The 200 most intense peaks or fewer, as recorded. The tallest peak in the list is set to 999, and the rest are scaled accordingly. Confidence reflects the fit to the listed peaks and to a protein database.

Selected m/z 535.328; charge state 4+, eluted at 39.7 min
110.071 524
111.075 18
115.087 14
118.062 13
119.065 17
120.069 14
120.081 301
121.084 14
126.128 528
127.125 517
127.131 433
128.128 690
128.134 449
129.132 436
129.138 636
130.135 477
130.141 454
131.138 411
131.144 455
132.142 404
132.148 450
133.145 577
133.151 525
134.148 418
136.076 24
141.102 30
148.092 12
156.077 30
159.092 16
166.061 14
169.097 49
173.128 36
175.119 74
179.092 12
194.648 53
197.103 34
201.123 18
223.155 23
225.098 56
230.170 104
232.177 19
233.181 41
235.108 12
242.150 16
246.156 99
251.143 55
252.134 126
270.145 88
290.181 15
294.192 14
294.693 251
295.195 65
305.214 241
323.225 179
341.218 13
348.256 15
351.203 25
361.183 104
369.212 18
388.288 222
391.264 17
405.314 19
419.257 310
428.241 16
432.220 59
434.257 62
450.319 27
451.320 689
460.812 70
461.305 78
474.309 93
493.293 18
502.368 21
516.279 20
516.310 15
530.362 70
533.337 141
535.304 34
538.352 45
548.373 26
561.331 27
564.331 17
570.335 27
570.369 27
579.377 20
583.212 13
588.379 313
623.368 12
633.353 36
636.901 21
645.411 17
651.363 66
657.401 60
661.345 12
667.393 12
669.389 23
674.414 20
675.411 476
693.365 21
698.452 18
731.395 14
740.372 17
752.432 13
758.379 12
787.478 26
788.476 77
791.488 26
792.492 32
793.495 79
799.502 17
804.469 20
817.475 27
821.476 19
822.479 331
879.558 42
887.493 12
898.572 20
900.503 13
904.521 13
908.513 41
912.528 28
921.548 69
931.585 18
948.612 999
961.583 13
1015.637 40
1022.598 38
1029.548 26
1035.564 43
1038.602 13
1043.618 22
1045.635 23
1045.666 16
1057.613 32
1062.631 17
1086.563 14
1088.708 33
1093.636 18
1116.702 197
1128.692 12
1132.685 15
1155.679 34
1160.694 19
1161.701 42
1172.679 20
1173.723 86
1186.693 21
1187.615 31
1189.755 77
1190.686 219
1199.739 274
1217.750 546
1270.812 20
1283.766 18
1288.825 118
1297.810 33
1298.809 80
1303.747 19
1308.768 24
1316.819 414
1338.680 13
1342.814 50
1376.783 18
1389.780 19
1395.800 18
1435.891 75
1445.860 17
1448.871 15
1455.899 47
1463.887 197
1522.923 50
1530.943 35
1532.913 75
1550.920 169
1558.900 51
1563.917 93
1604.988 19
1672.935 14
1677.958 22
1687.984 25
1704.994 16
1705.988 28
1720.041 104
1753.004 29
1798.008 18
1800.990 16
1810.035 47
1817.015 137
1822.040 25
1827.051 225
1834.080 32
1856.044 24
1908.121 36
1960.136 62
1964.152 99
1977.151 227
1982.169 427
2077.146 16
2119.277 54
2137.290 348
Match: (+304.21)-NPK(+304.21)PATVFSHK(+304.21) (firm, 99%)
Modified residues: a TMTpro tag on the N-terminus, a TMTpro tag on K3 and a TMTpro tag on K11
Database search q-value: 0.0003
Neutral mass: 2137.283 Da
Matched peaks:
m/z 110.071: H immonium
m/z 111.075: H immonium isotope
m/z 120.081: F immonium
m/z 121.084: F immonium isotope
m/z 126.128: tag reporter
m/z 127.125: tag reporter
m/z 127.131: tag reporter
m/z 128.128: tag reporter
m/z 128.134: tag reporter
m/z 129.132: tag reporter
m/z 129.138: tag reporter
m/z 130.135: tag reporter
m/z 130.141: tag reporter
m/z 131.138: tag reporter
m/z 131.144: tag reporter
m/z 132.142: tag reporter
m/z 132.148: tag reporter
m/z 133.145: tag reporter
m/z 133.151: tag reporter
m/z 134.148: tag reporter
m/z 141.102: int. PA-CO
m/z 169.097: int. PA
m/z 173.128: int. TV-CO
m/z 197.103: int. SH-CO
m/z 201.123: int. TV
m/z 225.098: int. SH
m/z 235.108: int. FS
m/z 252.134: int. PAT-H2O
m/z 270.145: int. PAT
m/z 294.693: y2++
m/z 295.195: y2++ isotope
m/z 305.214: tag ion
m/z 369.212: int. PATV
m/z 391.264: a1
m/z 419.257: b1
m/z 451.320: y1
m/z 502.368: int. PK(+304.21)-CO
m/z 516.279: int. PATVF
m/z 516.310: b2
m/z 530.362: int. PK(+304.21)
m/z 570.369: y2-H2O
m/z 588.379: y2
m/z 657.401: y3-H2O
m/z 675.411: y3
m/z 698.452: int. PK(+304.21)PA
m/z 799.502: int. PK(+304.21)PAT
m/z 804.469: y4-H2O
m/z 822.479: y4
m/z 898.572: int. PK(+304.21)PATV
m/z 904.521: y5-NH3
m/z 921.548: y5
m/z 931.585: b3-NH3
m/z 948.612: b3
m/z 1022.598: y6
m/z 1045.666: b4
m/z 1088.708: a5
m/z 1093.636: y7
m/z 1116.702: b5
m/z 1172.679: y8-H2O
m/z 1189.755: a6
m/z 1190.686: y8
m/z 1199.739: b6-H2O
m/z 1217.750: b6
m/z 1288.825: a7
m/z 1298.809: b7-H2O
m/z 1316.819: b7
m/z 1435.891: a8
m/z 1463.887: b8
m/z 1522.923: a9
m/z 1532.913: b9-H2O
m/z 1550.920: b9
m/z 1604.988: y9-H2O
m/z 1687.984: b10
m/z 1720.041: y10

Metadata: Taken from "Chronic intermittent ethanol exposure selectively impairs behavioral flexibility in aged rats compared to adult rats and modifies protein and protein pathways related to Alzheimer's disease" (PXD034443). The sample was sourced from Rattus norvegicus. Recorded for this sample: material: hippocampus; time: young adult (8 weeks old at start); tmt mix: ethanol gavage and water gavage rats; fraction: 19. The digesting enzyme was trypsin. Measured on Q Exactive HF.